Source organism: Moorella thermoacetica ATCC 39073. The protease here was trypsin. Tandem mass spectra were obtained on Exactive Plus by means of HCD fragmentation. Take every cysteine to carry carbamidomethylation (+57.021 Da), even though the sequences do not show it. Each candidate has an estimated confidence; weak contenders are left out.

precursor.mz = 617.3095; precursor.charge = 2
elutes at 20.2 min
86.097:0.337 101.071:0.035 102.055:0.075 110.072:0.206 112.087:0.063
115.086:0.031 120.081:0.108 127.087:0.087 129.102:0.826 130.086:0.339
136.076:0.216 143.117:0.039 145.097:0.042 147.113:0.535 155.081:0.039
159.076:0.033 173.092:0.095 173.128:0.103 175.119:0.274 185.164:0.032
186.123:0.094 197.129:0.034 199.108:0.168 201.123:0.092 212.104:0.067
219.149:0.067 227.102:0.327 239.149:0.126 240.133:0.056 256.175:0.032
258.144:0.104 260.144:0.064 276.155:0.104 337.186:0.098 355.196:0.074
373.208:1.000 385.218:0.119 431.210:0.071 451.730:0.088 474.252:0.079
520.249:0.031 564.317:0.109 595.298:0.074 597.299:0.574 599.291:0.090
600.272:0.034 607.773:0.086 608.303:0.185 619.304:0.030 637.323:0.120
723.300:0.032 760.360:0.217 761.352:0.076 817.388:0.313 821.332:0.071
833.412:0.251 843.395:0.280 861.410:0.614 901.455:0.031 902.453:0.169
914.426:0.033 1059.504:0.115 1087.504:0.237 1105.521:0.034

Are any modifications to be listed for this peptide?
No, there is none to report.

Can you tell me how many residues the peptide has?
It contains 10 residues.

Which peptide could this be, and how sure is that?
VREPDYTPEK (99%)

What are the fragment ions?
y(1) 147.113
y(2) 276.155
y(3) 373.208
y(4) 474.252
y(5) 637.323
b(2) 256.175
b(3) 385.218
b(5) 597.299
b(6) 760.360
b(7) 861.410
b(7)^2 431.210
b(9) 1087.504
y(1)-H2O 129.102
y(1)-NH3 130.086
y(2)-H2O 258.144
y(3)-H2O 355.196
y(5)-H2O 619.304
b(2)-NH3 239.149
b(7)-H2O 843.395
a(7) 833.412
a(9) 1059.504
precursor-H2O^2 608.303
internal TP 199.108
internal EP 227.102
Imm-E 102.055
Imm-R-NH3 112.087
Imm-Y 136.076

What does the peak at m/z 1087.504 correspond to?
Peak m/z 1087.504 -> b(9): the first 9 residues (VREPDYTPE), charge 1+.